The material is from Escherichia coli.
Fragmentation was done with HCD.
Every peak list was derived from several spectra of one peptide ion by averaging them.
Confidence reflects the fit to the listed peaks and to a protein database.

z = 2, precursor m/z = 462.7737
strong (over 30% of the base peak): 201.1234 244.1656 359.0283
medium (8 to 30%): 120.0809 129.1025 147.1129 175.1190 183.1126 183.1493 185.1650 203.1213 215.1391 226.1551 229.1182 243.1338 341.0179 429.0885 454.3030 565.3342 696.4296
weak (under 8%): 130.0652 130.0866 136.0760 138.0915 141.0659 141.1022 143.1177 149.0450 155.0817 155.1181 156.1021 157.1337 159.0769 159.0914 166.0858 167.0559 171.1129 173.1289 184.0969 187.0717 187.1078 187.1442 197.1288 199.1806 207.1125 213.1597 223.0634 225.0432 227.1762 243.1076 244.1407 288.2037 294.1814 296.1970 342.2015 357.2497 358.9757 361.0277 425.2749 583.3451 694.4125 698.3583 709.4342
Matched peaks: 129.10 y1-H2O | 130.09 y1-NH3 | 147.11 y1 | 199.18 internal LL-CO | 201.12 a2 | 215.14 internal LE-CO | 226.16 y2-H2O | 227.18 internal LL | 229.12 b2 | 243.13 internal LE | 244.14 internal LE isotope | 244.17 y2 | 342.20 b3 | 357.25 y3 | 454.30 y4 | 565.33 y5-H2O | 583.35 y5 | 696.43 y6
What it could be:
  DLLEPLPK (near certain)
Modifications: none
Formula: C43H73N9O13
Theoretical neutral mass: 923.5328 Da
Backbone bonds with an ion: 6 of 7